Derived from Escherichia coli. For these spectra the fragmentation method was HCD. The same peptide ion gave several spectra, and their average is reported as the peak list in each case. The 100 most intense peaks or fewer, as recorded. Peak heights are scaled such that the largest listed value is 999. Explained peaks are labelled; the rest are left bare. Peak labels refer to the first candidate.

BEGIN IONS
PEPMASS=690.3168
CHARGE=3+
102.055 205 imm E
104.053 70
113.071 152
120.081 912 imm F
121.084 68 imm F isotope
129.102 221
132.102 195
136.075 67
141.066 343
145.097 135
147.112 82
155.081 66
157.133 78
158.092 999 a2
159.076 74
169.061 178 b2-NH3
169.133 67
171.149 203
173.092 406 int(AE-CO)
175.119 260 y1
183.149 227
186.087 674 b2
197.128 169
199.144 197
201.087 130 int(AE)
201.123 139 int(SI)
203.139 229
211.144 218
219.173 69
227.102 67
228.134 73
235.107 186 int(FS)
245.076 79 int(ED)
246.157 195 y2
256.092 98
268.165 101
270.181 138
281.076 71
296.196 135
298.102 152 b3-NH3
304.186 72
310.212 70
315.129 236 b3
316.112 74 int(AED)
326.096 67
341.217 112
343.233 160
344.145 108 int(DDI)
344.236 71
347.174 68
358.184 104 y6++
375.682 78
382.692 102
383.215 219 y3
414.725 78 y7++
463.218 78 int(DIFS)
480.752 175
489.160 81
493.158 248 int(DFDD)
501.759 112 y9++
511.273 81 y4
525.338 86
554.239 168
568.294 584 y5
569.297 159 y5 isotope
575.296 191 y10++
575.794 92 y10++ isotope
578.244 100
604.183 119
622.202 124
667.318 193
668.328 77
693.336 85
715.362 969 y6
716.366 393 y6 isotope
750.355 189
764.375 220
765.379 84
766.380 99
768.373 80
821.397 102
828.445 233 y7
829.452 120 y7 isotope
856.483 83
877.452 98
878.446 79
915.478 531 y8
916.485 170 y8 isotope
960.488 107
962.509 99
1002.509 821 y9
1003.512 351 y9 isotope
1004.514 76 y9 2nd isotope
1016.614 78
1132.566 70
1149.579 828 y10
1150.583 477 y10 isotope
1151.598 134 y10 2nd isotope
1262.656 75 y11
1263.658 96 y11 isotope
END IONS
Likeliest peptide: NAEDFDDIFSSIFGQHAR
Est. probability: 99%
Monoisotopic mass: 2067.9286 Da
Explained intensity: 64%
Backbone bonds with an ion: 13 of 17
Protein: Curved DNA-binding protein (cbpA, P36659)
Protein's organism: Escherichia coli
Order taken from the database: N1-A2, D4-D7